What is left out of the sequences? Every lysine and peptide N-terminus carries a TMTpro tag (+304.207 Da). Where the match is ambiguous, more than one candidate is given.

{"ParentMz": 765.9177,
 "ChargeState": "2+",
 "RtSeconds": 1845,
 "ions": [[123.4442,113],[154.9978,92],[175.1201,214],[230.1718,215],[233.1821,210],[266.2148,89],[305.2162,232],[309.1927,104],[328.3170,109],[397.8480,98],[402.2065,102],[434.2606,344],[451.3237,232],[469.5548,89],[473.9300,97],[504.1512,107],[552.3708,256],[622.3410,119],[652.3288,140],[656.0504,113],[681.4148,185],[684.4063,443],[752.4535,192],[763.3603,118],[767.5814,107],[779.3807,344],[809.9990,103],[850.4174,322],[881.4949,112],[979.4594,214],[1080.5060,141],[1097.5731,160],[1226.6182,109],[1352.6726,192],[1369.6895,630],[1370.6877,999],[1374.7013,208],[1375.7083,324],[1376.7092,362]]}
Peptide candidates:
1) ESEEAETK	99%
PTMs: only the fixed ones
Chemical formula: C52[13C]14H109N11[15N]4O25
Monoisotopic mass: 1529.8070 Da
Explained intensity: 34%
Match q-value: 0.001
From protein: Glutamate-rich protein 5 (Erich5, Q8K0S2)
Precursor neutral mass: 1529.821 Da
Order not fixed by the main ion series: S2-E3
Marked peaks:
  305.2162 whole tag
  434.2606 b1
  451.3237 y1
  552.3708 y2
  622.3410 a3
  681.4148 y3
  752.4535 y4
  779.3807 b4
  850.4174 b5
  881.4949 y5
  979.4594 b6
  1080.5060 b7
  1097.5731 y7

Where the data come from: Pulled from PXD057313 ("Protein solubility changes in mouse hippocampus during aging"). Species: Mus musculus. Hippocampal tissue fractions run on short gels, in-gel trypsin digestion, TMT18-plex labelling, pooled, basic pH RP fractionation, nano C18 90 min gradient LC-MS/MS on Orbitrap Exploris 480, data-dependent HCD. Experimental condition: run type: fraction series; material: hippocampus; fraction: 12. The digesting enzyme was trypsin. Fragment spectra were generated by HCD and measured on Orbitrap Exploris 480.